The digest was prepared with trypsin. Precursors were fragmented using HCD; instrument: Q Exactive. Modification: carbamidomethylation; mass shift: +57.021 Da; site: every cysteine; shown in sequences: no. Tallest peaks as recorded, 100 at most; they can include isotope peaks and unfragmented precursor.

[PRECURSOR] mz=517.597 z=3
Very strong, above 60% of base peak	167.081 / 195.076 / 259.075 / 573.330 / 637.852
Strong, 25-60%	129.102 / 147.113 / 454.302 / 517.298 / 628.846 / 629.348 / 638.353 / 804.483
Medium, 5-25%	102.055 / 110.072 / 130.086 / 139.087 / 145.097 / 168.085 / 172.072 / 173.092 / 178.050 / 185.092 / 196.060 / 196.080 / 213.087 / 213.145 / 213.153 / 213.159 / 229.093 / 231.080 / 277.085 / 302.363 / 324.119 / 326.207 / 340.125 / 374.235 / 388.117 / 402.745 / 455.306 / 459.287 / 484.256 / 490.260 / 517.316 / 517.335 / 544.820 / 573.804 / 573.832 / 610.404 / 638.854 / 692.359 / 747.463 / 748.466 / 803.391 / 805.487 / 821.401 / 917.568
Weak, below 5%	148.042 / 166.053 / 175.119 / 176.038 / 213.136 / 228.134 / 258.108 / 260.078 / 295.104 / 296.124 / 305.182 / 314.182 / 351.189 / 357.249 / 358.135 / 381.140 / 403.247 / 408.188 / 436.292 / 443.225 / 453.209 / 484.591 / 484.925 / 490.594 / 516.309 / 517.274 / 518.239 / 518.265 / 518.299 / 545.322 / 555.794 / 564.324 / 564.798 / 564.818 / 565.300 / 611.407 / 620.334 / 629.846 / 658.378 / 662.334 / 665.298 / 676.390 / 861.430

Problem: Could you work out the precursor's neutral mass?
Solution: First m/z − 1.00728, then × 3: 1549.769 Da.

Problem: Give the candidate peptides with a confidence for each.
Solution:
- EM[+15.9949]EGGNIGHRPPLK [99%]

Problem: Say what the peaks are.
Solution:
102.055  a1
110.072  imm. H
129.102  y1-H2O
130.086  y1-NH3
147.113  y1
172.072  GN internal
213.087  b2-CH4SO
228.134  NI internal
229.093  GGN internal
259.075  b2-H2O
260.078  b2-H2O isotope
277.085  b2
351.189  GHR internal
357.249  y3
358.135  EGGN internal
374.235  y6++
388.117  b3-H2O
402.745  y7++
403.247  y7++ isotope
436.292  y4-H2O
454.302  y4
455.306  y4 isotope
459.287  y8++
544.820  y10++
545.322  y10++ isotope
564.818  y11-NH3++
573.330  y11++
573.832  y11++ isotope
610.404  y5
611.407  y5 isotope
628.846  y12-H2O++
629.348  y12-H2O++ isotope
629.846  y12-H2O++ 2nd isotope
637.852  y12++
638.353  y12++ isotope
638.854  y12++ 2nd isotope
747.463  y6
748.466  y6 isotope
804.483  y7
805.487  y7 isotope
917.568  y8

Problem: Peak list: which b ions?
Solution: b2.

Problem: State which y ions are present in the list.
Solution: y1, y3, y4, y5, y6, y7, y8, y10, y11 and y12.

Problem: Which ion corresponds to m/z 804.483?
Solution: m/z 804.483 is assigned as y7, that is, the last 7 residues (GHRPPLK), charge 1+.